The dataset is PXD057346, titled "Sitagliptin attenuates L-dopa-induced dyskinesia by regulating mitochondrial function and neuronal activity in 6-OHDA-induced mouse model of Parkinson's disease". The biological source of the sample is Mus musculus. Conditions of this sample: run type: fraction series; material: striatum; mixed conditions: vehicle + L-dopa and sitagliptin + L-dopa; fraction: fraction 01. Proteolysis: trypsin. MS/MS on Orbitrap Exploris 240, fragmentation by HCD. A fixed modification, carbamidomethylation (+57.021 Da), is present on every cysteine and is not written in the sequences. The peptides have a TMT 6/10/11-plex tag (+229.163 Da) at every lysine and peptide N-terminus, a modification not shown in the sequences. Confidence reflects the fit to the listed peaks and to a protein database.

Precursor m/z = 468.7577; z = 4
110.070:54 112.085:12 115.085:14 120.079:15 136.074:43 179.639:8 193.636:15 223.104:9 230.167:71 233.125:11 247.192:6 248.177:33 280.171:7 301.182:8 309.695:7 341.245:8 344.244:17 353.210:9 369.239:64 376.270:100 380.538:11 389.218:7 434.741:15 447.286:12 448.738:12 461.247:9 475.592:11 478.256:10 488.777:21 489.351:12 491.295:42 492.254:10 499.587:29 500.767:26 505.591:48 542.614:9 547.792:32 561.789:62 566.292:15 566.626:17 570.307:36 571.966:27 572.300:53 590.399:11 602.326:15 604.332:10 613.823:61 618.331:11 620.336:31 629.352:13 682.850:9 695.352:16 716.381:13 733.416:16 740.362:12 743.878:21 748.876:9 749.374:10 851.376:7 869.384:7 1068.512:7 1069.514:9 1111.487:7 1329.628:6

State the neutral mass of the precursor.
The neutral mass is 1871.002 Da, from (m/z − 1.00728) × 4.

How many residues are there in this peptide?
11 residues.

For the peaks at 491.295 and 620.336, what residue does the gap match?
Gap 129.041: glutamate (E), residue mass 129.043.

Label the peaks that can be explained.
376.270 y1 +K
491.295 y2 +D
620.336 y3 +E
488.777 y6++ +SRL
613.823 y8++ +SY
695.352 y9++ +Y
743.878 y10++ +P
193.636 b1++ +R
448.738 b5++
492.254 b6++ +S
570.307 b7++ +R
380.538 b7+++
461.247 b9+++ +LE
748.876 b10++ +D
499.587 b10+++
602.326 y3-H2O
629.352 b3-NH3
716.381 b4-NH3
561.789 b7-NH3++
618.331 b8-NH3++
682.850 b9-NH3++
740.362 b10-NH3++
112.085 imm R-NH3
136.074 imm Y
230.167 whole tag
749.374 b10++ 13C

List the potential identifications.
1. RPYSYSRLEDK (0.99)

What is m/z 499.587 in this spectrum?
The signal at m/z 499.587 is annotated b10+++: the first 10 residues (RPYSYSRLED), charge 3+.